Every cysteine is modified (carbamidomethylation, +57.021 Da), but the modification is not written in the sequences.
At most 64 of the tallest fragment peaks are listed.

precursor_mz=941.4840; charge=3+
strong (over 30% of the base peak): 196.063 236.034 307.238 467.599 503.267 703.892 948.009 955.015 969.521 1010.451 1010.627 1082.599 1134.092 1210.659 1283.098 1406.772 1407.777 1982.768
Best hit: LDSELSGNVIDLCPVGALTSKPYAFR [0.60]
What each peak is: 969.521: y_8, 1082.599: y_9 +L, 1210.659: y_11 +GA, 1406.772: y_13 +PV, 703.892: y_13^2, 1134.092: b_22^2, 1407.777: y_13+i

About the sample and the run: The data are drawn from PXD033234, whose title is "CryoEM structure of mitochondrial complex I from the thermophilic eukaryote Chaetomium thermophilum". Material from Thermochaetoides thermophila was analysed. Sample conditions: material: purified mitochondrial complex I. The peptides come from proteins digested with trypsin. For these measurements the instrument was Orbitrap Fusion Lumos and fragmentation was done by HCD.